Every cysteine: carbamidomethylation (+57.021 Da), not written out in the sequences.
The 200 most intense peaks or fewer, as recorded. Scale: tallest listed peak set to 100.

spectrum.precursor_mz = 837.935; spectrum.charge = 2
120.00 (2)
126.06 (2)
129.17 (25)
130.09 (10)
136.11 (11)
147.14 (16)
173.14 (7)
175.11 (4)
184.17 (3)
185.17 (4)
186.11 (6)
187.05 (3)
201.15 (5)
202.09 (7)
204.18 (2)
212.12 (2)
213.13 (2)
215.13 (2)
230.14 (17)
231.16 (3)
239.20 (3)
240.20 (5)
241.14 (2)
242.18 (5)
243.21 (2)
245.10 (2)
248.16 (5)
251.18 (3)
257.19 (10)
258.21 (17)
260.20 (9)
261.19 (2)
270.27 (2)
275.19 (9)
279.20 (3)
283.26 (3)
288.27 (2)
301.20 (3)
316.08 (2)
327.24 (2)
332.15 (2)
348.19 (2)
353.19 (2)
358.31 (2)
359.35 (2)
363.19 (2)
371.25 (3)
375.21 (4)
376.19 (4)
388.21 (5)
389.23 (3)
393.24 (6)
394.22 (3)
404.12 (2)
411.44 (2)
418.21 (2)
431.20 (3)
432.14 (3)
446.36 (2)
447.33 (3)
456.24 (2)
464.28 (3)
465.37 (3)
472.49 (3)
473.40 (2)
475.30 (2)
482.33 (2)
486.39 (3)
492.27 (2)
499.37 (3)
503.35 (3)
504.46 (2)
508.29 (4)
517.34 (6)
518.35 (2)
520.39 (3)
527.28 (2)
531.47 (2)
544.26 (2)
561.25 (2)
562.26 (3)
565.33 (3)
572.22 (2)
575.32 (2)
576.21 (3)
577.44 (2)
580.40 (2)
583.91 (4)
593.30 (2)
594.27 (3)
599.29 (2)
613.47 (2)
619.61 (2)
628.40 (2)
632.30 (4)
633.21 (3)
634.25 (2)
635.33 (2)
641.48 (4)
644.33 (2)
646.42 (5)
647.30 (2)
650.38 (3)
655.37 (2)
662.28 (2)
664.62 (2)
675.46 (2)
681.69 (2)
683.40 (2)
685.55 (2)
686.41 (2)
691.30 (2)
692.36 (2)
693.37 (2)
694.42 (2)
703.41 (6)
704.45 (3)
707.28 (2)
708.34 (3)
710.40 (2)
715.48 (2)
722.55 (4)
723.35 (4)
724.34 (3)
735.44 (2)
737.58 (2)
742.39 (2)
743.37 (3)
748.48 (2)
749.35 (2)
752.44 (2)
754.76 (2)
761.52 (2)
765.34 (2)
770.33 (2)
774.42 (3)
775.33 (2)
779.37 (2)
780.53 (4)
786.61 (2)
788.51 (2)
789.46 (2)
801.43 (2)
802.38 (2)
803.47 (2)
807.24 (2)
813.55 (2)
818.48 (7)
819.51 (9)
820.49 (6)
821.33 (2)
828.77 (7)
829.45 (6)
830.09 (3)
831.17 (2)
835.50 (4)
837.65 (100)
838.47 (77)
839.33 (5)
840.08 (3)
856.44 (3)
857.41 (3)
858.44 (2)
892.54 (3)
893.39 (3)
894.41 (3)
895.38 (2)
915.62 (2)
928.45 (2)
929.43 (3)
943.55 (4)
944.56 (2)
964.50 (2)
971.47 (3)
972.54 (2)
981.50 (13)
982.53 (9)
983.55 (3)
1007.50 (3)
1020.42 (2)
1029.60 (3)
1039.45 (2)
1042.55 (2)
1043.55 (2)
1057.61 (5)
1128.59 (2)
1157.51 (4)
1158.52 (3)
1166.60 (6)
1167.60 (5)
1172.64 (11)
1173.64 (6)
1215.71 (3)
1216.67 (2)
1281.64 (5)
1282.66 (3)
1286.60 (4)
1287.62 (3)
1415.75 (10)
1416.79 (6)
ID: SLSTTRPTVNDQDLK
How sure: very strong, 99%
PTMs: none | Calculated mass: 1673.8584 Da | Intensity explained: 17% | Cleavages seen: 11 of 14 | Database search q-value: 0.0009 | Taxon: Exaiptasia diaphana
Fragment matches: 129.17 = y1-18, 147.14 = y1, 173.14 = a2, 201.15 = b2, 242.18 = y2-18, 260.20 = y2 or a3, 270.27 = b3-18, 288.27 = b3, 371.25 = b4-18, 375.21 = y3, 503.35 = y4, 628.40 = b6-18, 646.42 = b6, 647.30 = b6+i, 743.37 = b7, 813.55 = y7-18, 943.55 = b9, 944.56 = b9+i, 1029.60 = y9, 1039.45 = b10-18, 1057.61 = b10, 1172.64 = b11, 1173.64 = b11+i, 1286.60 = y11, 1287.62 = y11+i, 1415.75 = b13, 1416.79 = b13+i

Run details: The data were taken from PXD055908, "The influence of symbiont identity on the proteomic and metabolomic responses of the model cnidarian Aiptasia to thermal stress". Source species: Exaiptasia diaphana. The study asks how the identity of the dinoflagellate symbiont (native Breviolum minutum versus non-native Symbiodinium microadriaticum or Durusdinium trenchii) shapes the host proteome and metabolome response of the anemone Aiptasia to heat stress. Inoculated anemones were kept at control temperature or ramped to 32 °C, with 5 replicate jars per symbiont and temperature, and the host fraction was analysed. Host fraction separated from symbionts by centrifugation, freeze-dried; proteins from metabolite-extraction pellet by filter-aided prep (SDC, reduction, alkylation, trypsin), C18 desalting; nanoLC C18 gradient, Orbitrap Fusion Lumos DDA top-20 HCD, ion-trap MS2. Experimental condition: material: host tissue fraction (symbionts removed). Proteins were subjected to digestion with trypsin. Note that the data were acquired on Orbitrap Fusion Lumos with HCD fragmentation. Fragments were measured at unit resolution, so match them within 0.5 m/z.